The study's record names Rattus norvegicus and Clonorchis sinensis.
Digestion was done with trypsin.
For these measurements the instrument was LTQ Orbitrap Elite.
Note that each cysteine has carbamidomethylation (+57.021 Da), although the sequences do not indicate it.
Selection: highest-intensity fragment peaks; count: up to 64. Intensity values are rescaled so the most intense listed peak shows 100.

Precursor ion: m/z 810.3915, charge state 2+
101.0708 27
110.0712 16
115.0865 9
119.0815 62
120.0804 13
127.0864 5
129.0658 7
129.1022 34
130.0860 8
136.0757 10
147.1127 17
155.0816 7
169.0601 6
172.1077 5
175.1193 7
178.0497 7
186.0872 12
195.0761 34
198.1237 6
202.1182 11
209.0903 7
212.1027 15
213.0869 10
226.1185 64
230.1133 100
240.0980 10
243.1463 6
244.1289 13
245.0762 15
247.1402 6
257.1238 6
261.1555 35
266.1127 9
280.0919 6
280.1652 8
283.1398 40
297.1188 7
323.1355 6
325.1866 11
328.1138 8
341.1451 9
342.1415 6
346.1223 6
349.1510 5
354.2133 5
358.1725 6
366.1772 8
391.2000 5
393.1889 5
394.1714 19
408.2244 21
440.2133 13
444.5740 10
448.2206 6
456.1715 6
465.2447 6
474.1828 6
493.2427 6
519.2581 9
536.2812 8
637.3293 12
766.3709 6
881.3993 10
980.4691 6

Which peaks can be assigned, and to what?
- y1 +K, 147.1127
- y2 +N, 261.1555
- y3 +F, 408.2244
- y4 +Q, 536.2812
- y5 +T, 637.3293
- y6 +E, 766.3709
- y7 +D, 881.3993
- y8 +V, 980.4691
- b2 +TQ, 230.1133
- b3 +Q, 358.1725
- y1-H2O, 129.1022
- y1-NH3, 130.0860
- y2-H2O, 243.1463
- y2-NH3, 244.1289
- y3-NH3, 391.2000
- y4-NH3, 519.2581
- b2-H2O, 212.1027
- b2-NH3, 213.0869
- b3-NH3, 341.1451
- a2, 202.1182
- int QGP, 283.1398
- int PQV, 325.1866
- int DET-H2O, 328.1138
- int DET, 346.1223
- int PQVD, 440.2133
- int DETQ, 474.1828
- Q immonium, 101.0708
- F immonium, 120.0804

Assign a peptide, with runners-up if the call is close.
TQQGPQVDETQFNK
Match probability: 99%

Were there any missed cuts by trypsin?
None were missed.